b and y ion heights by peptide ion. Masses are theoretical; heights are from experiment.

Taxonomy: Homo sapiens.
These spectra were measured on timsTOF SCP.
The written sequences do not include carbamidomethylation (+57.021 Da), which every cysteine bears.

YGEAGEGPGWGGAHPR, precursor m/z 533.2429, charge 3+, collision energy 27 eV
221.092 25 b2
272.172 54 y2
297.659 28 y6^2+
350.135 34 b3
390.699 26 y7^2+
409.231 29 y3
421.172 38 b4
467.736 52 y9^2+
480.268 13 y4
496.246 90 y10^2+
537.289 27 y5
560.768 37 y11^2+
589.279 47 y12^2+
594.311 100 y6
607.236 9 b6
624.797 28 y13^2+
664.257 19 b7
717.829 34 y15^2+
780.390 16 y7
818.332 19 b9
837.411 14 y8
934.464 14 y9
991.486 13 y10

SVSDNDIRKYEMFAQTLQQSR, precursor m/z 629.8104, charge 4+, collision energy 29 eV
390.210 48 y3
518.268 100 y4
618.237 23 b6
631.352 29 y5
731.321 8 b7
732.400 15 y6
793.369 29 b13^2+
815.406 12 y13^2+
828.888 18 b14^2+
860.458 32 y7
892.917 22 b15^2+
931.496 8 y8
943.441 21 b16^2+
1064.012 20 b18^2+

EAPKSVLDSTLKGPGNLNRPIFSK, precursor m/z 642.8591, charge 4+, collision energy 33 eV
234.145 33 y2
298.140 28 b3
381.213 22 y3
426.235 12 b4
513.267 29 b5
571.309 57 b11^2+
573.325 39 y10^2+
591.350 100 y5
621.851 35 y11^2+
650.362 47 y12^2+
663.867 43 b13^2+
712.393 7 b14^2+
714.410 25 y13^2+
725.419 13 b7
770.952 47 y14^2+
840.446 29 b8
861.494 17 y7
864.991 35 y16^2+
911.489 49 b18^2+
927.478 15 b9
979.047 68 y18^2+
1072.097 45 y20^2+
1141.610 9 b11
1145.643 23 y10
1299.717 19 y12

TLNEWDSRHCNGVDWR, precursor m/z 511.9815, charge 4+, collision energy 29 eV
361.198 100 y2
476.225 20 y3
575.294 22 y4
632.315 33 y5
643.794 41 y10^2+
644.304 28 b5
650.280 20 b10^2+
701.307 39 y11^2+
735.813 44 b12^2+
746.358 17 y6
759.331 9 b6
794.347 17 y12^2+
858.868 32 y13^2+
906.389 15 y7
915.890 27 y14^2+

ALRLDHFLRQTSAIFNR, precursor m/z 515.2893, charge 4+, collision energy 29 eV
289.162 34 y2
341.230 19 b3
353.703 34 b6^2+
354.195 61 y6^2+
427.238 66 b7^2+
436.230 100 y3
454.314 13 b4
483.780 42 b8^2+
549.314 38 y4
561.830 35 b9^2+
569.341 58 b5
603.341 63 y10^2+
620.352 45 y5
625.859 58 b10^2+
676.383 26 b11^2+
676.875 56 y11^2+
706.399 43 b6
707.383 69 y6
719.899 67 b12^2+
745.405 51 y12^2+
755.418 58 b13^2+
936.490 15 y8

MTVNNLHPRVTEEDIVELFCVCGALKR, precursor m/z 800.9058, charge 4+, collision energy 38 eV
233.095 24 b2
272.682 21 y5^2+
303.214 12 y2
332.164 7 b3
352.697 65 y6^2+
402.231 39 y7^2+
416.298 17 y3
446.207 56 b4
482.247 59 y8^2+
487.335 24 y4
544.357 61 y5
555.781 100 y9^2+
560.250 62 b5
581.811 47 b10^2+
612.323 41 y10^2+
632.335 44 b11^2+
673.334 33 b6
676.844 39 y11^2+
704.387 92 y6
726.379 43 y12^2+
761.378 13 b13^2+
782.921 41 y13^2+
803.456 43 y7
810.393 29 b7
818.891 99 b14^2+
840.434 39 y14^2+
875.433 44 b15^2+
924.967 31 b16^2+
963.486 27 y8
989.489 27 b17^2+
1046.031 27 b18^2+
1110.555 24 y9
1223.639 7 y10
1264.641 26 y21^2+
1352.681 6 y11

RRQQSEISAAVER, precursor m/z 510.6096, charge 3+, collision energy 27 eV
237.637 54 y4^2+
304.162 52 y2
316.672 100 y6^2+
441.268 46 b3
474.267 83 y4
528.781 54 b9^2+
545.304 71 y5
564.299 72 b10^2+
613.834 30 b11^2+
632.336 64 y6
678.355 44 b12^2+
687.360 48 y12^2+
745.420 44 y7

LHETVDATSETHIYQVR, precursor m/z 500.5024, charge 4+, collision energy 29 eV
251.150 42 b2
274.187 25 y2
339.700 25 y5^2+
380.193 18 b3
402.246 39 y3
408.230 55 y6^2+
458.754 100 y7^2+
481.241 40 b4
523.275 43 y8^2+
565.309 54 y4
566.791 26 y9^2+
580.309 65 b5
617.315 39 y10^2+
678.393 79 y5
695.336 13 b6
710.347 18 y12^2+
766.373 22 b7
815.452 32 y6
916.500 10 y7
1045.542 14 y8

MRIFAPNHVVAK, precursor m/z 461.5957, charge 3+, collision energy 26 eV
218.150 30 y2
288.149 51 b2
310.173 54 b5^2+
317.218 40 y3
358.699 63 b6^2+
382.724 62 y7^2+
401.233 14 b3
415.721 57 b7^2+
416.287 81 y4
484.250 73 b8^2+
533.784 50 b9^2+
548.301 76 b4
548.319 27 y10^2+
553.346 100 y5
583.319 33 b10^2+
619.338 86 b5
667.389 54 y6
716.391 46 b6
764.441 43 y7
830.434 40 b7
967.493 24 b8